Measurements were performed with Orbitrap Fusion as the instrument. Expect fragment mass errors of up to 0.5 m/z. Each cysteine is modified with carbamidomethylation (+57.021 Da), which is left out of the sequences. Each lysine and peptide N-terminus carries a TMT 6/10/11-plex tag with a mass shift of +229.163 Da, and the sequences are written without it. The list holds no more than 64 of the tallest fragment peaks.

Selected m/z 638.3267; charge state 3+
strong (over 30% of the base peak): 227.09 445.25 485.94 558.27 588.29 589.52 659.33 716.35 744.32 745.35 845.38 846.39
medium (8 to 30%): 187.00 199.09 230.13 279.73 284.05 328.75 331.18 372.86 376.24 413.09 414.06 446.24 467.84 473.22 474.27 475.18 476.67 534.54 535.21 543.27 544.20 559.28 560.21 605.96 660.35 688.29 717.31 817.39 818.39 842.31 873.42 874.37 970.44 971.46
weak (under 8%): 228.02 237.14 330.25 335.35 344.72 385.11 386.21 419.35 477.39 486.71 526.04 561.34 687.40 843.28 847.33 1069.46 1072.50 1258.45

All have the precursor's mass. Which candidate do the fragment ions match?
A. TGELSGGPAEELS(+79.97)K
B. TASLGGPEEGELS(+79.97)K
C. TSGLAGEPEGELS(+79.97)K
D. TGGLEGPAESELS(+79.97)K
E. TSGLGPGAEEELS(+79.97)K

Candidate C, TSGLAGEPEGELS(+79.97)K.

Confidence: firm
Matched peaks:
y3-H3PO4++: 279.73
y3++: 328.75
b5++: 330.25
b1: 331.18
y5-H3PO4++: 372.86
y1: 376.24
y2-H3PO4: 445.25
y2-H3PO4 M+1: 446.24
b3: 475.18
y7-H3PO4++: 485.94
y7++: 535.21
y2: 543.27
y2 M+1: 544.20
y3-H3PO4: 558.27
y3-H3PO4 M+1: 559.28
b4: 588.29
p-H3PO4+++: 605.96
b5: 659.33
y4-H3PO4: 687.40
b6: 716.35
y5-H3PO4: 744.32
y5: 842.31
y5 M+1: 843.28
b7: 845.38
y6-H3PO4: 873.42
y7-H3PO4: 970.44
y6: 971.46